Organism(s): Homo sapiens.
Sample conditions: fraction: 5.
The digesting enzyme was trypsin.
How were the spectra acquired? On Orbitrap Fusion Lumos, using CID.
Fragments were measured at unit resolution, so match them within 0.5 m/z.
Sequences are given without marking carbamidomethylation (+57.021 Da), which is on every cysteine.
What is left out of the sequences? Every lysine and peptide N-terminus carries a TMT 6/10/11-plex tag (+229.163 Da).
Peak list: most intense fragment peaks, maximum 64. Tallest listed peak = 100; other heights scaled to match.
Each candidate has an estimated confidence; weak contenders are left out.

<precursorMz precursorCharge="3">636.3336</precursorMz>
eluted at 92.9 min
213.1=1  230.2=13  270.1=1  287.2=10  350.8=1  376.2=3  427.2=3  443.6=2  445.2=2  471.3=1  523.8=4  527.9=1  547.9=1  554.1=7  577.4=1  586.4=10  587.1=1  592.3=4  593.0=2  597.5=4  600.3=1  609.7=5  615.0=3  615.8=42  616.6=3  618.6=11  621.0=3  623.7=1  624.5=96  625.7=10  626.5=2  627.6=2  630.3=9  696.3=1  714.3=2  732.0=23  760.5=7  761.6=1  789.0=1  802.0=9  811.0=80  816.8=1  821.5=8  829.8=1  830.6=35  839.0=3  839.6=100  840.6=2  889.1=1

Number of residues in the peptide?
13 residues in total.

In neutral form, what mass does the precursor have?
Neutral mass = 3 × (m/z − 1.00728) = 1905.979 Da.

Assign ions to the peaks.
- 230.2: y2 +PN
- 287.2: y3 +G
- 445.2: y5 +GT
- 523.8: b4(2+)
- 597.5: b5(2+) +F
- 732.0: b8(2+) +GPD
- 760.5: b9(2+) +G
- 811.0: b10(2+) +T
- 839.6: b11(2+) +G
- 427.2: y5-H2O
- 802.0: b10-H2O(2+)
- 830.6: b11-H2O(2+)
- 630.3: precursor-H2O(3+)

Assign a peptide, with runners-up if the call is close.
KIWCFGPDGTGPN
Chance of being right: 99%

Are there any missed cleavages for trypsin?
1, C-terminal to K1.